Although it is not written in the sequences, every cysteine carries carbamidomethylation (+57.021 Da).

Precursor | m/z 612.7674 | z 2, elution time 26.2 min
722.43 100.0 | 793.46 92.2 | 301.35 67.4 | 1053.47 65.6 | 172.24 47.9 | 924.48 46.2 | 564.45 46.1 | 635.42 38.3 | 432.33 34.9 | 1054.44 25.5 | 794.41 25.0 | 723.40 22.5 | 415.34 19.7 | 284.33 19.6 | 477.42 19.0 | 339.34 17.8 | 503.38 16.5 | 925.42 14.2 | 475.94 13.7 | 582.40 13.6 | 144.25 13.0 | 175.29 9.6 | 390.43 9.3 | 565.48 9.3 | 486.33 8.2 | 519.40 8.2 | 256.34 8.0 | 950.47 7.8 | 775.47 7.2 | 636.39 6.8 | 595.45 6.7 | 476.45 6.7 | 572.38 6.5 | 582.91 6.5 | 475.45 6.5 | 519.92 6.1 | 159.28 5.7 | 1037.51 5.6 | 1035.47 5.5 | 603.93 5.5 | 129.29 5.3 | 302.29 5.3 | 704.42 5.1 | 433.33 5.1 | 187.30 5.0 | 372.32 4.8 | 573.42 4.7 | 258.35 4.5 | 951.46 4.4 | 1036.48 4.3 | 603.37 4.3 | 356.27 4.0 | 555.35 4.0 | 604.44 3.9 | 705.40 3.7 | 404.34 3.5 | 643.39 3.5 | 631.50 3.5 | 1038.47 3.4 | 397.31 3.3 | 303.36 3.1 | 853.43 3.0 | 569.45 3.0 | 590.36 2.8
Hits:
- (carb)-QEMASASSSQR (confidence 0.90)
Calculated monoisotopic mass: 1223.5201 Da; Backbone bonds with an ion: 10 of 10; Order not fixed by the main ion series: none
Fragment ions: 175.29 is y1; 303.36 is y2; 390.43 is y3; 477.42 is y4; 564.45 is y5; 635.42 is y6; 722.43 is y7; 793.46 is y8; 397.31 is y8++; 924.48 is y9; 1053.47 is y10; 172.24 is b1; 301.35 is b2; 432.33 is b3; 503.38 is b4; 590.36 is b5; 372.32 is y3-H2O; 704.42 is y7-H2O; 775.47 is y8-H2O; 284.33 is b2-NH3; 415.34 is b3-NH3; 486.33 is b4-NH3; 572.38 is b5-H2O; 643.39 is b6-H2O; 144.25 is a1; 404.34 is a3; 475.45 is a4; 603.93 is parent-H2O++; 433.33 is b3 iso1; 565.48 is y5 iso1; 636.39 is y6 iso1; 723.40 is y7 iso1; 794.41 is y8 iso1; 925.42 is y9 iso1; 1054.44 is y10 iso1

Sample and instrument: The sample material stems from Homo sapiens. The proteins had been digested by trypsin. Setup: Orbitrap Fusion Lumos, HCD. Fragment m/z values are accurate only to about 0.5.